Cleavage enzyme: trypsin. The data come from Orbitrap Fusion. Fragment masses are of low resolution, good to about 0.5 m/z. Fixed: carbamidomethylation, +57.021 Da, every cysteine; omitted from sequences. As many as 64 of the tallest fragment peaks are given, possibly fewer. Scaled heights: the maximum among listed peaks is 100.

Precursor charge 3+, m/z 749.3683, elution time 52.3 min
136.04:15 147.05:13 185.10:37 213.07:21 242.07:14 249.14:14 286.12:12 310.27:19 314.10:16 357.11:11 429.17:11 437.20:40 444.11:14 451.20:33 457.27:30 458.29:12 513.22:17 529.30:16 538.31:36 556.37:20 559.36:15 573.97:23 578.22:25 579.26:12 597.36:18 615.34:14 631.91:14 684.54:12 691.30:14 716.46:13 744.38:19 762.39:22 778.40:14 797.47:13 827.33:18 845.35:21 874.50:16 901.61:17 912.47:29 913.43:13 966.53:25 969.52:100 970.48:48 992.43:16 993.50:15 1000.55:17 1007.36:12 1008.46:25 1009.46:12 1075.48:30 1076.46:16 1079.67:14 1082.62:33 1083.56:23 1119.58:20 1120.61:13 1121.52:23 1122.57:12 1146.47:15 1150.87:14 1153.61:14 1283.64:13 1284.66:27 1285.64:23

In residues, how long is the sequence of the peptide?
Peptide length = 20 residues.

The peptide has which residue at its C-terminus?
Lysine (K)

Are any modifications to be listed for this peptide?
None.

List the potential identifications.
FPDTDSVTETAIGDLQVFYK - 99%

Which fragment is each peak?
| m/z | ion |
|---|---|
| 136.04 | immonium Y |
| 147.05 | y1 |
| 310.27 | y2 |
| 457.27 | y3 |
| 458.29 | y3 iso1 |
| 538.31 | y4-H2O or b10-H2O 2+ |
| 556.37 | y4 |
| 573.97 | b11-H2O 2+ |
| 684.54 | y5 |
| 716.46 | b14-H2O 2+ |
| 744.38 | b7-H2O |
| 762.39 | b7 |
| 797.47 | y6 |
| 845.35 | b8-H2O |
| 912.47 | y7 |
| 913.43 | y7 iso1 |
| 969.52 | y8 |
| 970.48 | y8 iso1 |
| 992.43 | b9 |
| 1075.48 | b10-H2O |
| 1076.46 | b10-H2O iso1 |
| 1082.62 | y9 |
| 1083.56 | y9 iso1 |
| 1153.61 | y10 |

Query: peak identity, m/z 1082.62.
Peak m/z 1082.62 -> y9: the last 9 residues (IGDLQVFYK), charge 1+.

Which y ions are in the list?
y1, y2, y3, y4, y5, y6, y7, y8, y9 and y10.

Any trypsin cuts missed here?
There are none.